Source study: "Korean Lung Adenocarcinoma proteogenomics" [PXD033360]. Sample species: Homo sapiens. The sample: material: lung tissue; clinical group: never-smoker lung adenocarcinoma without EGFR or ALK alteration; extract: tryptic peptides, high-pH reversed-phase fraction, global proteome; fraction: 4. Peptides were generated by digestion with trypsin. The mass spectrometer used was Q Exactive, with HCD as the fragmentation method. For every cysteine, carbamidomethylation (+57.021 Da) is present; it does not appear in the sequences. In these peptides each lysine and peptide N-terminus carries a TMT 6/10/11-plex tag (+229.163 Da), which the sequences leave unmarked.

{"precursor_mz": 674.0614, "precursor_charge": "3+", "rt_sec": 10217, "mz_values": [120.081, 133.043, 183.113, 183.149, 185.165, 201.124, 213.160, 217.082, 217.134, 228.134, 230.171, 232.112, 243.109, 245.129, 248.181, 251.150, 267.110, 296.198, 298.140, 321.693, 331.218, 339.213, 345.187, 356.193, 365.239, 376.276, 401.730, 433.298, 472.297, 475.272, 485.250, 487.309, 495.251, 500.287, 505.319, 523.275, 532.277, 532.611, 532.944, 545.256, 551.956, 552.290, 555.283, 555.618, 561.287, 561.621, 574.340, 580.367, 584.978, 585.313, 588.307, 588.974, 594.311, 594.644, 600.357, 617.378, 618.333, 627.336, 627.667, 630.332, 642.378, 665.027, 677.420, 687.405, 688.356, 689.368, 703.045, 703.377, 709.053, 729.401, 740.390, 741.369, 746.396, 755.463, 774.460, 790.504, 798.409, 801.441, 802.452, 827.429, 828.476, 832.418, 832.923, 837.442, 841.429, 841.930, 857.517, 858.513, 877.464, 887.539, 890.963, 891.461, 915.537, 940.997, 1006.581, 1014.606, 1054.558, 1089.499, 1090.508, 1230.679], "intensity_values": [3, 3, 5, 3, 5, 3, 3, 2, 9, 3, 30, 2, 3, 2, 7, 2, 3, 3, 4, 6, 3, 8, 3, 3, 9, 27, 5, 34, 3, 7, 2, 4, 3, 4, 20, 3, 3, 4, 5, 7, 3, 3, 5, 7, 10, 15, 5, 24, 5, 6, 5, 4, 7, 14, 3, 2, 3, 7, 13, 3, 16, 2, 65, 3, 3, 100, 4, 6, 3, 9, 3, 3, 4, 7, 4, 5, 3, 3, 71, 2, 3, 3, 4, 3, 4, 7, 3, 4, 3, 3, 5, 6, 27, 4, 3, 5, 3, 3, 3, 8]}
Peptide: TGSVDIIVTDLPFGK - secure
Matched intensity: 56%
Cleavages seen: 12 of 14
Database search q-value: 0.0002
Residues the ladder does not order: G2-S3, T9-D10
Fragment ions:
m/z 376.276: y1+
m/z 433.298: y2+
m/z 580.367: y3+
m/z 677.420: y4+
m/z 339.213: y4++
m/z 790.504: y5+
m/z 1006.581: y7+
m/z 331.218: b1+
m/z 475.272: b3+
m/z 574.340: b4+
m/z 689.368: b5+
m/z 802.452: b6+
m/z 915.537: b7+
m/z 1014.606: b8+
m/z 1230.679: b10+
m/z 774.460: a6+
m/z 887.539: a7+
m/z 183.113: int. VT-H2O
m/z 185.165: int. IV-CO
m/z 201.124: int. VT
m/z 213.160: int. IV
m/z 217.082: int. TD
m/z 217.134: int. PF-CO
m/z 245.129: int. PF
m/z 120.081: imm(F)
m/z 230.171: whole tag